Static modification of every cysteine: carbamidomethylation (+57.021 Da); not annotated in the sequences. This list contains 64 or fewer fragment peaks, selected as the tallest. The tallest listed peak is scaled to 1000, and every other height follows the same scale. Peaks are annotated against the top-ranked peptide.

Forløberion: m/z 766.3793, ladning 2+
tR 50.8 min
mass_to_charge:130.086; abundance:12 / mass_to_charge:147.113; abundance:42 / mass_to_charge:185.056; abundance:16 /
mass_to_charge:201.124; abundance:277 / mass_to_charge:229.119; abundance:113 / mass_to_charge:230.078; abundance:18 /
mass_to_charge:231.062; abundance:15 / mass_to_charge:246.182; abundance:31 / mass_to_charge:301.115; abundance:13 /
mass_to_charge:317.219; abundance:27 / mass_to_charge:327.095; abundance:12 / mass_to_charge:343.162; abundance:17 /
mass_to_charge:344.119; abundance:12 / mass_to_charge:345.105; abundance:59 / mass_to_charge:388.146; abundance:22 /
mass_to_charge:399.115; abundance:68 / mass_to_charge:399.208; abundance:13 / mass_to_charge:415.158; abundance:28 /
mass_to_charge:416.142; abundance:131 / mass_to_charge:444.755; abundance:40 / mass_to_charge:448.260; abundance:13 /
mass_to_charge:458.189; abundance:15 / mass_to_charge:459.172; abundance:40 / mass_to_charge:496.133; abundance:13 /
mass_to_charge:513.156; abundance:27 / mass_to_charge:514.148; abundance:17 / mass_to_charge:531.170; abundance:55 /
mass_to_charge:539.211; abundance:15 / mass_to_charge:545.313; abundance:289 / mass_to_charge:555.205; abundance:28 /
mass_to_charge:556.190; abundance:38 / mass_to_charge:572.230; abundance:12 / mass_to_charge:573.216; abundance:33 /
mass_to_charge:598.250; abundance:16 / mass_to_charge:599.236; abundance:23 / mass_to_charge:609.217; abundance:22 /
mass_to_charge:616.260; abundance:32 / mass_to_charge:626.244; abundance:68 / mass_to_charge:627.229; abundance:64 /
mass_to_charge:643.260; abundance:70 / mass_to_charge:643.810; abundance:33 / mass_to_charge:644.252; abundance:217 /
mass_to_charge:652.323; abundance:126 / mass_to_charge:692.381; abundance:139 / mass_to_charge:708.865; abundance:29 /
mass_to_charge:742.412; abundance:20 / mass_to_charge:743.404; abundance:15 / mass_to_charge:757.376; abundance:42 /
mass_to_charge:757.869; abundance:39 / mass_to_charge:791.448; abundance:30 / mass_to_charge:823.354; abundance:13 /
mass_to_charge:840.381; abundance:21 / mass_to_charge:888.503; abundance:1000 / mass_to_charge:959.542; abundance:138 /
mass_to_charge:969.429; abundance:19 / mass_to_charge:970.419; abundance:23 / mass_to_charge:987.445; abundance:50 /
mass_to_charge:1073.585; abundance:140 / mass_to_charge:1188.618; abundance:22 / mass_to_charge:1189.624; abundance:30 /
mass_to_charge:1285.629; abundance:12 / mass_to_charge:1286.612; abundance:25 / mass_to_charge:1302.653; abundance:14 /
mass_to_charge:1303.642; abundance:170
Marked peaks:
y1-NH3	130.086
y1	147.113
a2	201.124
b2	229.119
internal-DN	230.078
internal-N(deam)D	231.062
y2	246.182
internal-DNA	301.115
y3	317.219
internal-N(deam)DN	345.105
internal-PMAV	399.208
internal-N(deam)DNA	416.142
y8++	444.755
y4	448.260
internal-IN(deam)DN	458.189
b4	459.172
y5	545.313
b5-H2O	555.205
b5-NH3	556.190
b5	573.216
a6	616.260
b6-H2O	626.244
b6-NH3	627.229
y12-NH3++	643.810
b6	644.252
y12++	652.323
y6	692.381
y13++	708.865
p-H2O++	757.376
p-NH3++	757.869
y7	791.448
b8-NH3	823.354
b8	840.381
y8	888.503
y9	959.542
b9-H2O	969.429
b9-NH3	970.419
b9	987.445
y10	1073.585
y11	1188.618
y11 iso1	1189.624
y12-H2O	1285.629
y12-NH3	1286.612
y12	1303.642
Top hit: DIN(deam)DNAPVFPMAVK, 98%
Modified residues: deamidation on N3
Theoretical neutral mass: 1530.7388 Da
Precursor error: +3.4 ppm
Source protein: Protocadherin alpha-3 (PCDHA3, Q9Y5H8)
Residues: 125-138
Observed mass: 1530.744 Da
Residues the ladder does not order: none

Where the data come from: Organism(s): Homo sapiens. Proteolysis: trypsin. Fragmented using HCD.